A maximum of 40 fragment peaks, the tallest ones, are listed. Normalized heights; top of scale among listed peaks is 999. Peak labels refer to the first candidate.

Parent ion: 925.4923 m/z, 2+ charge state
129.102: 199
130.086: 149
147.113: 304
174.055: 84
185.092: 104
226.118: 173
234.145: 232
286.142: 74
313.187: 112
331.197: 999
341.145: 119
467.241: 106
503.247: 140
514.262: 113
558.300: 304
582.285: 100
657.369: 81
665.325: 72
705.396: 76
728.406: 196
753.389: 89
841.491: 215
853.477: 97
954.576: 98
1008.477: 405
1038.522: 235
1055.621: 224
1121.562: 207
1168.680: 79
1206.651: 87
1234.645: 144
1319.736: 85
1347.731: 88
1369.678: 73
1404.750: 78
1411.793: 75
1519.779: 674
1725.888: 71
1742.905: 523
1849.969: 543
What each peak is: y1 +K 147.113, y2 +S 234.145, y3 +P 331.197, y5 +GD 503.247, b3 +YFR 467.241, b8 1008.477, b9 +L 1121.562, b10 +L 1234.645, b11 +L 1347.731, b12 +G 1404.750, b13 +D 1519.779, y1-H2O 129.102, y1-NH3 130.086, y3-H2O 313.187, a10 1206.651, a11 1319.736, precursor 1849.969, int. PS 185.092, int. LGD 286.142
Putative peptide: YFRPTEVDLLLGDPSK (very strong)
Chemical formula: C85H132N20O26
Mass error: +4.3 ppm
Explained intensity: 60%
Cleavages seen: 9 of 15

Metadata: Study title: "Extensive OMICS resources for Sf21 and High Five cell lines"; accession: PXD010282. The study covers Spodoptera frugiperda and Trichoplusia ni. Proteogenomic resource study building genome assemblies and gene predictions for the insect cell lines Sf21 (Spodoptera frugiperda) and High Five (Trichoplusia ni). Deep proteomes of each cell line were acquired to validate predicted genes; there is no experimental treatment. Protein digestion was performed with trypsin. Peaks come from MaxQuant's processed lists, in which most multiply charged fragments are given as 1+.